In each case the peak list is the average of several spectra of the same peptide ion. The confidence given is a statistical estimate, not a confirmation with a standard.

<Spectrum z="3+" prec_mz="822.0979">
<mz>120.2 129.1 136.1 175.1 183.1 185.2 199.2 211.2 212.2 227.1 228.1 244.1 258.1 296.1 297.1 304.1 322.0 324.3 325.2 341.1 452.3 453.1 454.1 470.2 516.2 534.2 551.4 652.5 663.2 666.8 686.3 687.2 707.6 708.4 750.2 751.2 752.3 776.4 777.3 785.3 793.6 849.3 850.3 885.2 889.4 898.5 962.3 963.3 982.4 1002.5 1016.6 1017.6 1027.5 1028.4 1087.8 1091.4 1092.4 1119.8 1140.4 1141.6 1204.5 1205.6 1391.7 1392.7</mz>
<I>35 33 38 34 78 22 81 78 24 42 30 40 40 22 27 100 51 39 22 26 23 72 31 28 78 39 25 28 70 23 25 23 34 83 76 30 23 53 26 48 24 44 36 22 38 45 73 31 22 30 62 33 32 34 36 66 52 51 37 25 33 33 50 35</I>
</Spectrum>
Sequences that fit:
  LINSLM(ox)AEGKPYEILLFPDER	near certain
Calculated monoisotopic mass: 2463.2719 Da | Intensity explained: 33%
Identified fragments: 304.1 [y2], 199.2 [a2], 516.2 [y4], 962.3 [y16^2+], 663.2 [y5], 776.4 [y6], 1119.8 [y19^2+], 1391.7 [y11], 227.1 [b2], 136.1 [Imm-Y], 889.4 [y7], 120.2 [Imm-F], 1392.7 [y11 13C], 175.1 [y1], 1002.5 [y8], 341.1 [b3], 777.3 [y6 13C]

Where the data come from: The sample comes from Zea mays. The experiment used HCD for fragmentation. Expect fragment mass errors of up to 0.5 m/z.